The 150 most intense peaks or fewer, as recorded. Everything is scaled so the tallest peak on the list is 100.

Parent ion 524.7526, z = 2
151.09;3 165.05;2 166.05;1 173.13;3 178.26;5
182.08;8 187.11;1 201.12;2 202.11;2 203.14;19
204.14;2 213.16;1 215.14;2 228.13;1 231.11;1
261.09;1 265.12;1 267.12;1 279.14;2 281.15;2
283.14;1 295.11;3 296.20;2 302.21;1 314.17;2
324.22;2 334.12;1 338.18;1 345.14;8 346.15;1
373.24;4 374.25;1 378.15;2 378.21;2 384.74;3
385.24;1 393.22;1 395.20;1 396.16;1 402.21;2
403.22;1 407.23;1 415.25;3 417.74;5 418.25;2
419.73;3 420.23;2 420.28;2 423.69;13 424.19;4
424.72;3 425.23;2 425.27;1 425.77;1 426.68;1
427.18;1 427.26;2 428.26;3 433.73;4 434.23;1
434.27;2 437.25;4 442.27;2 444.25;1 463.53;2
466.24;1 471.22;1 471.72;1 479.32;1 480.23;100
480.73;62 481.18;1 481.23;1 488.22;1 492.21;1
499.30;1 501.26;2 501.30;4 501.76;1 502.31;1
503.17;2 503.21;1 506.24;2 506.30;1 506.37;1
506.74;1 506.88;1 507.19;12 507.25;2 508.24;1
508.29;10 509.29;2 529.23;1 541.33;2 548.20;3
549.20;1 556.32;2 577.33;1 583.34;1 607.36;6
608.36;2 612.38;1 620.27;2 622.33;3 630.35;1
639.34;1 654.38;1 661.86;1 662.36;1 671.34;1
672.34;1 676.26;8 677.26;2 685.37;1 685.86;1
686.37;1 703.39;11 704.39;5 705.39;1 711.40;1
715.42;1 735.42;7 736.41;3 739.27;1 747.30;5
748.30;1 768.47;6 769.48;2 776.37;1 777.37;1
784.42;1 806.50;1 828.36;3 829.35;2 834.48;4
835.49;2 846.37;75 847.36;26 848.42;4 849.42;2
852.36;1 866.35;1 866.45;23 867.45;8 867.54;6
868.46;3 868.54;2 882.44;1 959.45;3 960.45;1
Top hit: MESAEQAVLA
ID confidence: 99%
Modified residues: none | Formula: C43H73N11O17S | Calculated mass: 1047.4907 Da | Share of listed intensity explained: 21% | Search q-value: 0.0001 | Protein's organism: Homo sapiens | Neutral mass: 1047.491 Da | Residues the ladder does not order: M1-E2, S3-A4
Peaks accounted for: y2 (203.14) | y2 iso1 (204.14) | b2 (261.09) | y3 (302.21) | y4 (373.24) | y4 iso1 (374.25) | y5 (501.30) | y5 iso1 (502.31) | b5 (548.20) | b5 iso1 (549.20) | y6 (630.35) | b6 (676.26) | b6 iso1 (677.26) | b7 (747.30) | b7 iso1 (748.30) | b8-H2O (828.36) | b8-H2O iso1 (829.35) | b8 (846.37) | b9 (959.45) | b9 iso1 (960.45)
Further peaks fit a co-eluting peptide: LTVQVARVY, charge 2, m/z 524.81; its peaks: y1 (182.08) | b2 (215.14) | y2 (281.15) | y3 (437.25) | b4 (442.27) | y4 (508.29) | b5 (541.33) | y5 (607.36) | b6 (612.38) | y6 (735.42) | b7 (768.47) | y7 (834.48) | b8 (867.54)

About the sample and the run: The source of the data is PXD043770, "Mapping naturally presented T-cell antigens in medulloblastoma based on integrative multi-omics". Sample organism: Homo sapiens. Conditions of this sample: material: brain tumor tissue; clinical group: medulloblastoma; extract: HLA class I immunoprecipitation (W6/32). The peptides were measured without protease digestion. The measurements used Orbitrap Fusion Lumos as the mass spectrometer and CID for fragmentation.